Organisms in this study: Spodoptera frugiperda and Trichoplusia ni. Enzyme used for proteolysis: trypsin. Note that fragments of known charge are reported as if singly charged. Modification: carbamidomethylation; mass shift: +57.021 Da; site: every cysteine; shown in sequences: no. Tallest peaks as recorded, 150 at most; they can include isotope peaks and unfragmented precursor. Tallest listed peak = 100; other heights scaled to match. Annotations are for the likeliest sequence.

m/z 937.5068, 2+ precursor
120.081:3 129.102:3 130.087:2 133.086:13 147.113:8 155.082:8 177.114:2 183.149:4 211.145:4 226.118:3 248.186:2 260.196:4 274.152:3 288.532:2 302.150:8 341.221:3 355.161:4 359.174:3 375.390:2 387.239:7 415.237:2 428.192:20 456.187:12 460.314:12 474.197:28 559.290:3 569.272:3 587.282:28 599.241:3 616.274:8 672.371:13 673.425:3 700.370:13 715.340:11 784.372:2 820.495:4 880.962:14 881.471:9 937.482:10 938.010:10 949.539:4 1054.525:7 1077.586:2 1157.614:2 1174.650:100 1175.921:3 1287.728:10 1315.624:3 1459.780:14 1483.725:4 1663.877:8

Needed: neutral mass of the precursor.
Multiplying (m/z − 1.00728) by 2 gives a neutral mass of 1872.999 Da.

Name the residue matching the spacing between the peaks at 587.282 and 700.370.
Gap 113.088: leucine or isoleucine (L/I), residue mass 113.084.

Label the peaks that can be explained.
147.113 y1 +K, 260.196 y2 +L, 460.314 y4 +SL, 673.425 y6 +NV, 820.495 y7 +F, 949.539 y8 +E, 1077.586 y9 +Q, 1174.650 y10 +P, 1287.728 y11 +I, 1459.780 y13 +GD, 1663.877 y15 +GF, 880.962 y16^2 +P, 211.145 b2 +IP, 415.237 b4 +GF, 587.282 b6 +GD, 700.370 b7 +I, 1054.525 b10 +PQE, 1315.624 b12 +FN, 129.102 y1-18, 130.087 y1-17, 1157.614 y10-17, 569.272 b6-18, 1483.725 b14-18, 183.149 a2, 387.239 a4, 559.290 a6, 672.371 a7, 155.082 internal PG, 226.118 internal PQ, 302.150 internal PGF, 355.161 internal PQE, 359.174 internal PGFG, 474.197 internal PGFGD, 616.274 internal PQEFN, 715.340 internal PQEFNV, 120.081 immonium F, 881.471 y16^2 M+1

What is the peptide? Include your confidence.
IPGFGDIPQEFNVSLLK [secure]

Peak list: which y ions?
y1, y2, y4, y6, y7, y8, y9, y10, y11, y13, y15 and y16.

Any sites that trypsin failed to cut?
There are none.

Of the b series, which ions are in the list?
b2, b4, b6, b7, b10 and b12.